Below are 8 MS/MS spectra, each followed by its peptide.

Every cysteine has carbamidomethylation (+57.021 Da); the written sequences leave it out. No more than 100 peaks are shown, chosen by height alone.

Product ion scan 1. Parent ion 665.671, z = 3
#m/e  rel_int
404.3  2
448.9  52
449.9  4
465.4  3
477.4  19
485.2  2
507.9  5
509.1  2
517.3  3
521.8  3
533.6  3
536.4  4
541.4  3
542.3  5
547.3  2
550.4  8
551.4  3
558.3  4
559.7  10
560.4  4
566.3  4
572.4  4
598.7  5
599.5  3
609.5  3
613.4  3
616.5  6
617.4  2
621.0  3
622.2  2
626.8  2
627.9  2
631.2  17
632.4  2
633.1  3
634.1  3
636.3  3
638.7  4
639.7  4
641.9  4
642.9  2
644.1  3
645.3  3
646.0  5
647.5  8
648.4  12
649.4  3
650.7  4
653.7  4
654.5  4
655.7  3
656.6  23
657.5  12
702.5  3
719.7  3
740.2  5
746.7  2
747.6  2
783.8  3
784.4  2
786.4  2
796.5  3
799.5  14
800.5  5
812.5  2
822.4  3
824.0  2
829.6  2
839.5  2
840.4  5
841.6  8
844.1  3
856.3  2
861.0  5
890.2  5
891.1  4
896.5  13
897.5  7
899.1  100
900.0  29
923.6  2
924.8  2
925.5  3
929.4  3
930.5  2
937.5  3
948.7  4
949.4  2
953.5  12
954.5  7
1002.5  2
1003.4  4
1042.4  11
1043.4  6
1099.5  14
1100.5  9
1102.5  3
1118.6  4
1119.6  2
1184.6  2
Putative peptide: VVDDEKQDLGPPNALEQK
Estimated confidence: very high, 99%
Formula: C85H139N23O32 | Calculated mass: 1993.9956 Da | Intensity explained: 45%
Assignments: 899.1 y16++; 448.9 y8++; 477.4 y9++; 799.5 y7; 1099.5 b10; 896.5 y8; 953.5 y9; 1042.4 b9; 1100.5 b10 M+1; 550.4 b10++; 897.5 y8 M+1; 954.5 y9 M+1; 1043.4 b9 M+1; 800.5 y7 M+1; 558.3 b5; 929.4 b8; 517.3 y4; 930.5 b8 M+1

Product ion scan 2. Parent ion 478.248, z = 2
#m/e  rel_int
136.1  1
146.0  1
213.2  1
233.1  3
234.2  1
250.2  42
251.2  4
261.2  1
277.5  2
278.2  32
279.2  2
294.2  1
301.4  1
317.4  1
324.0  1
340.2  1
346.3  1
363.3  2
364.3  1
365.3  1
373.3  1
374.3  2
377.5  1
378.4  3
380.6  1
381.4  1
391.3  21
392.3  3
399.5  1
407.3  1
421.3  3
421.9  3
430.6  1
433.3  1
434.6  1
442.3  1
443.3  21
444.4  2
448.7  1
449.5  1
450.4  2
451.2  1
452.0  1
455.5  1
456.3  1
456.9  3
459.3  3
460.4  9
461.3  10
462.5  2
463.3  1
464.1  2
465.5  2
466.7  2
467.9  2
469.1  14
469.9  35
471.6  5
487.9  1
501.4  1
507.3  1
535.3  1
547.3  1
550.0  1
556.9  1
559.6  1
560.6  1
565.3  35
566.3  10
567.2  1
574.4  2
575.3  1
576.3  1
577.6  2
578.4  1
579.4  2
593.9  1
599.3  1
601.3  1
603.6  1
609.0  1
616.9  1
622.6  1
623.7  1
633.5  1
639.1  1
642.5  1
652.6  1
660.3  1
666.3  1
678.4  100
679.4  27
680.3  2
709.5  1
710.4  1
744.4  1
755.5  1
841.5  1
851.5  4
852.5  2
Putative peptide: NYLSPSFK
Estimated confidence: very high, 99%
Formula: C45H66N10O13 | Calculated mass: 954.4811 Da | Intensity explained: 64%
Assignments: 678.4 y6; 250.2 a2; 565.3 y5; 278.2 b2; 679.4 y6 M+1; 391.3 b3; 469.1 prec-H2O++; 461.3 b4-NH3 or y4-NH3; 566.3 y5 M+1; 460.4 b4-H2O or y4-H2O; 421.3 y7++; 392.3 b3 M+1; 374.3 b3-NH3

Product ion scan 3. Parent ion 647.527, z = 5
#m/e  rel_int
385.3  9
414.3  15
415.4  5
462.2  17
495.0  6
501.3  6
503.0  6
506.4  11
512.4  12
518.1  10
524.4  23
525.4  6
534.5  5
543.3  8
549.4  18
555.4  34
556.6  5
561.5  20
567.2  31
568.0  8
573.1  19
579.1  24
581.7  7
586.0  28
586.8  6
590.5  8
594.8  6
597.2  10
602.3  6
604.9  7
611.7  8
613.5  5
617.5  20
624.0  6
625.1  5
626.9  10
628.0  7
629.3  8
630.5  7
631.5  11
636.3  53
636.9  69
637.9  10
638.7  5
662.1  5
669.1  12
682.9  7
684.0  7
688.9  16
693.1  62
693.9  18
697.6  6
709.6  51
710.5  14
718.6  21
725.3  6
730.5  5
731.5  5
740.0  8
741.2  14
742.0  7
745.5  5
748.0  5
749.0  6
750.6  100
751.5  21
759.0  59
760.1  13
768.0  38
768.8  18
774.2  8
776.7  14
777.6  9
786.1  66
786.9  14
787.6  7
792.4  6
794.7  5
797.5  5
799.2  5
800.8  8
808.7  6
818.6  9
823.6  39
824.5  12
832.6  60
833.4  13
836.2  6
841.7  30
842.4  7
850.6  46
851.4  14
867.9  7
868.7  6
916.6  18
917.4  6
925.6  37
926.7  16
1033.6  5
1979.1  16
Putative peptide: ELCPDAKHELELVEADLTKPESWEPAVK
Estimated confidence: high, 90%
Formula: C143H225N35O48S | Calculated mass: 3232.5962 Da | Intensity explained: 48%
Assignments: 750.6 y13++; 786.1 y14++; 693.1 y12++; 832.6 b14++; 636.3 y11++; 850.6 y15++; 823.6 b14-H2O++; 768.0 b13++; 925.6 b16++; 555.4 b14+++; 567.2 y15+++; 841.7 y15-H2O++; 586.0 y10++; 579.1 b15+++; 524.4 y14+++; 718.6 b12++; 617.5 b16+++; 916.6 b16-H2O++; 688.9 b18+++; 414.3 y4; 597.2 b5-H2O or b10++; 543.3 y5; 415.4 y4 M+1; 662.1 b11++

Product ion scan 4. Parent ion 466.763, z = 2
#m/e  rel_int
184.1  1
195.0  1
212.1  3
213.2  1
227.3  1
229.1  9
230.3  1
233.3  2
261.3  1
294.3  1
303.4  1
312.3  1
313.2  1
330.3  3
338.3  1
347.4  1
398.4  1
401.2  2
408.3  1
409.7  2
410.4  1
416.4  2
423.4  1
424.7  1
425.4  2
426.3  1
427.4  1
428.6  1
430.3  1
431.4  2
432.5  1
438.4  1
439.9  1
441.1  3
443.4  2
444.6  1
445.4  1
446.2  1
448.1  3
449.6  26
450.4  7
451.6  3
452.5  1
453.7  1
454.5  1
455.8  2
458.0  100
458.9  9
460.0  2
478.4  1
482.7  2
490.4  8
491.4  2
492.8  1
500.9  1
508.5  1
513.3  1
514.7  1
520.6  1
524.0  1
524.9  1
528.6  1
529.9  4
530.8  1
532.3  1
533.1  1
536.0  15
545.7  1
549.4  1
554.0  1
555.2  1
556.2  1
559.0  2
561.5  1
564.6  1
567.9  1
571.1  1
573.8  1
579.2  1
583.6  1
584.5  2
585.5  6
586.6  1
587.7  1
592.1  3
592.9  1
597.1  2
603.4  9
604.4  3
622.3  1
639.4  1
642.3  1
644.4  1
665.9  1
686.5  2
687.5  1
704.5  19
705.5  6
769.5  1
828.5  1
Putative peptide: NNTLPVFK
Estimated confidence: very high, 99%
Formula: C43H69N11O12 | Calculated mass: 931.5127 Da | Intensity explained: 53%
Assignments: 458.0 prec-H2O++; 704.5 y6; 229.1 b2; 603.4 y5; 490.4 y4; 705.5 y6 M+1; 585.5 y5-H2O; 212.1 b2-NH3; 604.4 y5 M+1; 330.3 b3; 425.4 b4-H2O; 491.4 y4 M+1; 443.4 b4; 586.6 y5-H2O M+1

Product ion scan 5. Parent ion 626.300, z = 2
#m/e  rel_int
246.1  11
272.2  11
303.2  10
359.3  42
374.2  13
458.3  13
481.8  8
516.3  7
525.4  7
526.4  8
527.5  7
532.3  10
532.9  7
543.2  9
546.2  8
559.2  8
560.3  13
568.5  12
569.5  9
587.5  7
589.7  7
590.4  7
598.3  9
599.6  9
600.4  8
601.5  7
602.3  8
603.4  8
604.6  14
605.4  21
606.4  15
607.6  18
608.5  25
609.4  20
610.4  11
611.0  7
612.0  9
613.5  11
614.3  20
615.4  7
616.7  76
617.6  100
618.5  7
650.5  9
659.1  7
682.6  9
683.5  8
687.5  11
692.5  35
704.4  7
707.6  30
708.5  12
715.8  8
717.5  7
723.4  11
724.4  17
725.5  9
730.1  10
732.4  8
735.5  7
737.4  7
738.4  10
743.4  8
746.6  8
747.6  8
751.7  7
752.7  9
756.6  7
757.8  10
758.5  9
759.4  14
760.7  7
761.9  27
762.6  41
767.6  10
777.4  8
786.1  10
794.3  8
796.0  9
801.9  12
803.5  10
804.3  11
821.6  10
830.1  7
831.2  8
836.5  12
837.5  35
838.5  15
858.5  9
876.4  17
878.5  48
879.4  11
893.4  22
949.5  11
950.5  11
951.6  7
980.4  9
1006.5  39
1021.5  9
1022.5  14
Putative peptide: NMGAWSFVSPR
Estimated confidence: very high, 99%
Formula: C56H82N16O15S | Calculated mass: 1250.5866 Da | Intensity explained: 32%
Assignments: 617.6 prec-H2O++; 878.5 y7; 359.3 y3; 1006.5 y9; 692.5 y6; 893.4 b8; 605.4 y5; 876.4 b8-NH3; 560.3 b5; 374.2 b4; 458.3 y4; 272.2 y2; 949.5 y8; 879.4 y7 M+1; 246.1 b2; 303.2 b3 or y5++; 543.2 b5-NH3; 980.4 b9; 794.3 b7; 777.4 b7-NH3

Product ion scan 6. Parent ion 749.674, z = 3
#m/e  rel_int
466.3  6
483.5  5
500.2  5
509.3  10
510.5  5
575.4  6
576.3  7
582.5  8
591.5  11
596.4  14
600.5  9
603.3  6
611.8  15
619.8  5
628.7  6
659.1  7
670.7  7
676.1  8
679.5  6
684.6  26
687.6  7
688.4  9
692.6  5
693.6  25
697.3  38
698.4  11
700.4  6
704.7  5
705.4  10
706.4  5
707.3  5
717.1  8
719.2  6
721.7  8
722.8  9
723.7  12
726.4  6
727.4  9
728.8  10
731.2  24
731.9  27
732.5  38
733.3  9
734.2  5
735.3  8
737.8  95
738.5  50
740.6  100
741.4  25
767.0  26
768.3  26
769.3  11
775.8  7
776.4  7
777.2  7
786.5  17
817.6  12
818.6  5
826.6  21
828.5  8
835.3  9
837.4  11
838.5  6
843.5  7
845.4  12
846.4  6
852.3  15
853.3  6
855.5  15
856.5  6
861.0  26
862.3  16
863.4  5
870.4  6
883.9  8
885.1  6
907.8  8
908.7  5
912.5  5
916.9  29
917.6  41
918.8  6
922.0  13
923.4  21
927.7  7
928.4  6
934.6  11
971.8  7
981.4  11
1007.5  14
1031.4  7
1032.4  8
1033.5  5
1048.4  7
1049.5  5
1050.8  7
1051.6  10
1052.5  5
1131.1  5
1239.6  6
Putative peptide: YGNLNNWWTDQSATSFQSK
Estimated confidence: very high, 99%
Formula: C100H139N27O33 | Calculated mass: 2246.0029 Da | Intensity explained: 33%
Assignments: 740.6 b12++; 697.3 y6; 768.3 y7; 767.0 b13-H2O++; 861.0 b15-H2O++; 693.6 y12++; 826.6 b14++; 786.5 y13++; 862.3 b7; 855.5 y8; 596.4 y5; 1007.5 b17++; 698.4 y6 M+1; 934.6 b16-H2O++; 769.3 y7 M+1; 509.3 y4; 600.5 y11++; 1048.4 b8; 1031.4 b8-NH3; 775.8 b13++; 856.5 y8 M+1; 1049.5 b8 M+1; 863.4 b7 M+1

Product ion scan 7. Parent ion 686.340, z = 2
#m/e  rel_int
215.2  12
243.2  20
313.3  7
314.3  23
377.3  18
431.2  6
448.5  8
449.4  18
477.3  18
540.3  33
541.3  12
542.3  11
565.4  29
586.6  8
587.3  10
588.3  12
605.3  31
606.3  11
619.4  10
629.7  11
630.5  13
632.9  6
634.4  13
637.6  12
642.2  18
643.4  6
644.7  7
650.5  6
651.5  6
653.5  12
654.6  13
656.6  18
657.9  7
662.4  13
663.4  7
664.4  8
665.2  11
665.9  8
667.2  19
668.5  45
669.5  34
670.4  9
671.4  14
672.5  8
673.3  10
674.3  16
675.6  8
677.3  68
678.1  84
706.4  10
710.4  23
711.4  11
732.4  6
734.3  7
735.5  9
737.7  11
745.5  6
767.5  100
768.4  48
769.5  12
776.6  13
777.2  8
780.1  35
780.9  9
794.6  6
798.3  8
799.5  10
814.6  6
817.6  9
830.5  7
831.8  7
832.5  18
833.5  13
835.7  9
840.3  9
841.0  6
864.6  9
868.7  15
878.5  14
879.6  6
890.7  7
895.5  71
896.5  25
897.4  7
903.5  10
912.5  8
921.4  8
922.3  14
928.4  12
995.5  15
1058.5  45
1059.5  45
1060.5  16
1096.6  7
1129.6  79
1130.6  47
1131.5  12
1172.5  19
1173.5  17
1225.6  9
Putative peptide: LEAYQGGIYTEK
Estimated confidence: very high, 99%
Formula: C62H94N14O21 | Calculated mass: 1370.6718 Da | Intensity explained: 50%
Assignments: 767.5 y7; 1129.6 y10; 895.5 y8; 677.3 prec-H2O++; 768.4 y7 M+1; 1130.6 y10 M+1; 1058.5 y9; 540.3 y4; 605.3 b5; 565.4 y10++; 896.5 y8 M+1; 314.3 b3; 710.4 y6; 243.2 b2; 477.3 b4; 832.5 b8; 377.3 y3; 449.4 a4; 995.5 b9; 878.5 y8-NH3; 662.4 b6; 215.2 a2; 653.5 y5; 588.3 b5-NH3; 541.3 y4 M+1; 711.4 y6 M+1; 606.3 b5 M+1; 587.3 b5-H2O; 1225.6 b11; 448.5 y8++; 663.4 b6 M+1; 1096.6 b10; 814.6 b8-H2O; 879.6 y8-NH3 M+1

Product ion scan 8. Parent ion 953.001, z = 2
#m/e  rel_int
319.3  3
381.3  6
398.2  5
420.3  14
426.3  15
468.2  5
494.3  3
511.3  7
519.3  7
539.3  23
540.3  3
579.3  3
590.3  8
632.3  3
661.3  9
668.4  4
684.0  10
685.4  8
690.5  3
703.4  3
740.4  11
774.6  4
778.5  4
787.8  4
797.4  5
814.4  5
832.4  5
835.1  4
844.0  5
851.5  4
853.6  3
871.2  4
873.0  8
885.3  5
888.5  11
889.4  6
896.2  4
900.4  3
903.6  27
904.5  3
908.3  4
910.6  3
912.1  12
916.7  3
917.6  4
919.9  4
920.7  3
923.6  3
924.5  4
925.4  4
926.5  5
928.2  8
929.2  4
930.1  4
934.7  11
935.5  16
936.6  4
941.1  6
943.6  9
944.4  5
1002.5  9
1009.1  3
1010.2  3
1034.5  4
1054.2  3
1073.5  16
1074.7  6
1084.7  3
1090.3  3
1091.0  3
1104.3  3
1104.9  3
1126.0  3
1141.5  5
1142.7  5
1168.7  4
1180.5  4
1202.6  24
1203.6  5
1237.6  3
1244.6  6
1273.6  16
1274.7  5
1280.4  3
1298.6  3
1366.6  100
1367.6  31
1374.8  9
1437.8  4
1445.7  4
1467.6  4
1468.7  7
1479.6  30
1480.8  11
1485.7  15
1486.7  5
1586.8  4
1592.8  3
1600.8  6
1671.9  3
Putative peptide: GAALILPQSEQESLYASK
Estimated confidence: very high, 99%
Formula: C84H137N21O29 | Calculated mass: 1903.9891 Da | Intensity explained: 39%
Assignments: 1366.6 y12; 1367.6 y12 M+1; 1479.6 y13; 539.3 b6; 426.3 b5; 1480.8 y13 M+1; 740.4 y13++; 684.0 y12++; 511.3 a6; 1600.8 b15; 1141.5 y10; 398.2 a5; 797.4 y7; 468.2 y4; 668.4 y6; 1437.8 b14; 851.5 b9; 908.3 y8-NH3; 925.4 y8; 1592.8 y14; 540.3 b6 M+1; 1237.6 b12; 1671.9 b16

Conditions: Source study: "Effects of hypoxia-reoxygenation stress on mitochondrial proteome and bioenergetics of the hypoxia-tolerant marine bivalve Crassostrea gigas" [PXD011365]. Organism of origin: Magallana gigas. Proteins were subjected to digestion with trypsin. Fragment masses are of low resolution, good to about 0.5 m/z.